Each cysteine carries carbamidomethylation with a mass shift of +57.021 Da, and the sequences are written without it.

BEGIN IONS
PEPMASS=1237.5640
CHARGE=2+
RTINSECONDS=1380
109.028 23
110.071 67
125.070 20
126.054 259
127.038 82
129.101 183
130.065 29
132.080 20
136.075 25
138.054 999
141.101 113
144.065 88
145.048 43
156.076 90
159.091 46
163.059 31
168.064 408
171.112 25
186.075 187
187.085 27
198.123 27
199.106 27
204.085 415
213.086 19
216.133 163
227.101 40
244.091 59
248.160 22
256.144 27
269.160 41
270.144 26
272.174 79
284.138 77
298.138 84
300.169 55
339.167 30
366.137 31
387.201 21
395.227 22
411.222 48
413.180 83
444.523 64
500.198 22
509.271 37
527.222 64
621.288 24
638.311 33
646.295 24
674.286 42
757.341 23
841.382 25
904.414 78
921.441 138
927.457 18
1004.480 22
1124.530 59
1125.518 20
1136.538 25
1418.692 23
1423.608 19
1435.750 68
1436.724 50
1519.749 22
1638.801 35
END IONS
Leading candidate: unknown
Neutral mass: 2473.113 Da

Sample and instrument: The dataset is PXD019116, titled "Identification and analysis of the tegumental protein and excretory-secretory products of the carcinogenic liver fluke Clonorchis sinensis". The study's record names Rattus norvegicus and Clonorchis sinensis. Proteome characterisation of adult Clonorchis sinensis liver flukes, a carcinogenic parasite, to find excretory-secretory products, tegument proteins and outer surface proteins. Three fractions were each analysed once: 6-h culture supernatant, sequentially extracted tegument, and surface-biotinylated proteins purified by streptavidin. The sample: time: adult stage. Proteolysis was carried out with trypsin. MS used: LTQ Orbitrap Elite.